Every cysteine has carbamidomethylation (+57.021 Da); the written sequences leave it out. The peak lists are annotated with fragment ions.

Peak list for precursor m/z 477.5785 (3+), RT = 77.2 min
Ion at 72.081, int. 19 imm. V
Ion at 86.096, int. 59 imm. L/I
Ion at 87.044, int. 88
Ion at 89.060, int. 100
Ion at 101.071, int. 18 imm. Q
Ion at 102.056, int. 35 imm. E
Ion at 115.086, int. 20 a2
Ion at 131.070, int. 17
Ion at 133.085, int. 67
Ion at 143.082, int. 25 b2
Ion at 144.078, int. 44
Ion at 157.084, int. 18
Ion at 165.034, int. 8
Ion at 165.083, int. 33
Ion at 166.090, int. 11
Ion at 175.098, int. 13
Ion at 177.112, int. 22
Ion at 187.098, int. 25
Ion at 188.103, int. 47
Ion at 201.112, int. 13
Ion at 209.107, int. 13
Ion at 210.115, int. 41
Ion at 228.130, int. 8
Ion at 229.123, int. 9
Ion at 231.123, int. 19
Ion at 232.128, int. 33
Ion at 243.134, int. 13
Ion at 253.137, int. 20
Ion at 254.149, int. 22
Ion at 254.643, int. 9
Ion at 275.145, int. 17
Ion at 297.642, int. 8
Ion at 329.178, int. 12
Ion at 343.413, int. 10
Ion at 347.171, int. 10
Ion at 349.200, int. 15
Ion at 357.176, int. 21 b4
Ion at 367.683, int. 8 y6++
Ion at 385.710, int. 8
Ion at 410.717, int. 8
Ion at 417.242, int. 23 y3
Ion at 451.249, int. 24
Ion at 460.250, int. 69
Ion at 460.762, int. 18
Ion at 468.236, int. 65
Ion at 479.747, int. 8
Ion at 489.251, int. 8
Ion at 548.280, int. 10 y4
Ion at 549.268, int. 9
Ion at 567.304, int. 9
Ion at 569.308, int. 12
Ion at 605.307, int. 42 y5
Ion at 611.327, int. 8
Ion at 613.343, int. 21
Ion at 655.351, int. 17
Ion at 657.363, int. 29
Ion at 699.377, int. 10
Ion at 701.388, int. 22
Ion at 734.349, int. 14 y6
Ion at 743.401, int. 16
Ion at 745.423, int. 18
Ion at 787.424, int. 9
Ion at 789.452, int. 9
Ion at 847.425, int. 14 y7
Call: AADVVQLEGMLER
Certainty: near certain
Other contenders: n/a
Theoretical neutral mass: 1429.7235 Da; Matched intensity: 21%; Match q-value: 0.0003; Protein match: ABC-type D-xylose/L-arabinose transporter (malK, I3R823); Organism: Haloferax mediterranei; Measured neutral mass: 1429.714 Da

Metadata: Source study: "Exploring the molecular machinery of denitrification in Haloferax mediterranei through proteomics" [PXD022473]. In terms of species, the sample is from Haloferax mediterranei ATCC 33500. Recorded for this sample: strain: R-4 (ATCC 33500); material: membrane fraction (detergent micelles); genotype: wild type; treatment: anaerobic with 50 mM nitrate (denitrifying); time: 6 days anaerobic incubation; medium: 20% salt water with 0.5% yeast extract; extract: Triton X-100 solubilised membrane proteins; method: reversed-phase peptide LC, positive ESI QTOF, Auto MS/MS. enzyme=trypsin. Fragmentation used: CID.